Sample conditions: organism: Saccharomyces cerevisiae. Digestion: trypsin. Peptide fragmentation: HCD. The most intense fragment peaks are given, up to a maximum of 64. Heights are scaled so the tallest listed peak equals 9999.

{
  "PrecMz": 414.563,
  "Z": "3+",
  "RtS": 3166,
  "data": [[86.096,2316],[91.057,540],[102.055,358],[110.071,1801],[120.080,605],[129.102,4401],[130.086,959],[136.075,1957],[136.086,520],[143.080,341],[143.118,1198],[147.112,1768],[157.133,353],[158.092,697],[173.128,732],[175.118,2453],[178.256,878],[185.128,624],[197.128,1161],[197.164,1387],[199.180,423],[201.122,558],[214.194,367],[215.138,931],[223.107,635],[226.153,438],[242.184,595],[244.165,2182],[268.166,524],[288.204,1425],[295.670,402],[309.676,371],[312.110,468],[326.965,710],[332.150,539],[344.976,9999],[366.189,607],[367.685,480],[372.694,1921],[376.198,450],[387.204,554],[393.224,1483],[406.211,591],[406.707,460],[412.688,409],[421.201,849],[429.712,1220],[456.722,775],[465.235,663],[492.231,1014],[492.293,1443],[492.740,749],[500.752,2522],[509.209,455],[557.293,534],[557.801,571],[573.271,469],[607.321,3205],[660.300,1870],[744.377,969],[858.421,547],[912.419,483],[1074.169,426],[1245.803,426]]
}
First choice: KIAANHDVFAR
Assignment confidence: 0.99
Competing matches: none close
Elemental formula: C55H88N18O15
Monoisotopic mass: 1240.6677 Da
Intensity explained: 35%
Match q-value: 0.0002
Stretches of unproven order: F9-A10
Fragment annotation: Imm-L/I (86.096), Imm-H (110.071), Imm-F (120.080), y1-NH3 (158.092), y1 (175.118), a2 (214.194), b2 (242.184), y6++ (372.694), y3-NH3 (376.198), y3 (393.224), y7-NH3++ (421.201), y7++ (429.712), y8-NH3++ (456.722), y8++ (465.235), y4 (492.293), y9++ (500.752), y10++ (557.293), y5 (607.321), y6 (744.377), y7 (858.421)